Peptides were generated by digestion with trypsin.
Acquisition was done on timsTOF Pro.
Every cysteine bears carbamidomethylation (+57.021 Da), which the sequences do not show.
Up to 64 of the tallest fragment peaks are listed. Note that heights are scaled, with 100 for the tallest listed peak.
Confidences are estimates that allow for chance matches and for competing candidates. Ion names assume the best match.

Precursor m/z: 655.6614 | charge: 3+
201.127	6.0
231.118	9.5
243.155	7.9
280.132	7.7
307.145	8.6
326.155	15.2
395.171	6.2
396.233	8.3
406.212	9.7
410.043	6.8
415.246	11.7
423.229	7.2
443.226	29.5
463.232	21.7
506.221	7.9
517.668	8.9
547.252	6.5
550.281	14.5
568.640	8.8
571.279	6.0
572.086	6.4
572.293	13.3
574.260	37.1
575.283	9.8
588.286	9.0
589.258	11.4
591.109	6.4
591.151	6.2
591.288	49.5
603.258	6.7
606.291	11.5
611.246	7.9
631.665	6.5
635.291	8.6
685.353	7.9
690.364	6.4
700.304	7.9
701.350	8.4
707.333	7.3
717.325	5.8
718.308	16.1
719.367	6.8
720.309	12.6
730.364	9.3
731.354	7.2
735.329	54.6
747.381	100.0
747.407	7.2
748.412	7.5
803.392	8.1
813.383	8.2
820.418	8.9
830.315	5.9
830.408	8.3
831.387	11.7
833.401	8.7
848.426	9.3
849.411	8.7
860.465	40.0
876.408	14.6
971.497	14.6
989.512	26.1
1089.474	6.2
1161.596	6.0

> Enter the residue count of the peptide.
Peptide length = 17 residues.

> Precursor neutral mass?
Taking the proton mass 1.00728 off the m/z and then multiplying by 3 gives 1963.962 Da.

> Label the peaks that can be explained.
| m/z | ion |
|---|---|
| 307.145 | y2 +CK |
| 406.212 | y3 +V |
| 463.232 | y4 +G |
| 591.288 | y5 +Q |
| 690.364 | y6 +V |
| 747.381 | y7 +G |
| 860.465 | y8 +L |
| 989.512 | y9 +E |
| 443.226 | b4 |
| 606.291 | b5 +Y |
| 735.329 | b6 +E |
| 848.426 | b7 +L |
| 574.260 | y5-17 |
| 730.364 | y7-17 |
| 971.497 | y9-18 |
| 550.281 | y10-18(2+) |
| 588.286 | b5-18 |
| 589.258 | b5-17 |
| 717.325 | b6-18 |
| 718.308 | b6-17 |
| 830.408 | b7-18 |
| 831.387 | b7-17 |
| 707.333 | a6 |
| 820.418 | a7 |
| 506.221 | NVYE internal |

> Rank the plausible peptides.
TQNVYELQELGVQGVCK
ID confidence: confident, 99%

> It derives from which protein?
Vitellogenin-2-like (LOC116055329, A0A8D0ADA5, Sander lucioperca), residues 140 to 156 (not unique: other genes encoding it, 6).

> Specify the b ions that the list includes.
b4, b5, b6 and b7.

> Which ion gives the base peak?
mz=747.381; ion=y7; description=the last 7 residues (GVQGVCK), charge 1+

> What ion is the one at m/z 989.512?
m/z 989.512 is identified as y9, representing the last 9 residues (ELGVQGVCK), charge 1+.